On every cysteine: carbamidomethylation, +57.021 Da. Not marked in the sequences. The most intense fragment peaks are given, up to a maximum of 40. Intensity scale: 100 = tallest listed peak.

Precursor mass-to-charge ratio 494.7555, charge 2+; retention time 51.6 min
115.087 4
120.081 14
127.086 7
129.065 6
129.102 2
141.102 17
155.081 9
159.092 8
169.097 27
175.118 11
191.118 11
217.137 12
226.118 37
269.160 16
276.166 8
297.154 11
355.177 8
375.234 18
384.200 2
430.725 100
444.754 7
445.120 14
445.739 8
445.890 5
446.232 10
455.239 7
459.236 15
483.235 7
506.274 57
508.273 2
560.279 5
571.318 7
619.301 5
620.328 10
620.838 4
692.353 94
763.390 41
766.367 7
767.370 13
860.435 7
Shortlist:
- AGPAWMVTR, probability 99%
PTMs: none; Error: +0.4 ppm; Matched intensity: 78%; Protein: Microtubule-associated protein 6 (Map6, Q63560); Protein's organism: Rattus norvegicus; Order taken from the database: none
What each peak is: internal GP-28 127.086 | b2 129.065 | internal PA-28 141.102 | internal GP 155.081 | imm W 159.092 | internal PA 169.097 | y1 175.118 | b3 226.118 | a4 269.160 | y2 276.166 | b4 297.154 | internal PAW 355.177 | y3 375.234 | y7^2 430.725 | a5 455.239 | y8^2 459.236 | b5 483.235 | y4 506.274 | y5 692.353 | y6 763.390 | y7 860.435

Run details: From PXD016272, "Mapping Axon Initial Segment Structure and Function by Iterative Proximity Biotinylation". Sample source (organism): Rattus norvegicus. Enzymatic digestion was performed using trypsin. Which fragmentation method? HCD.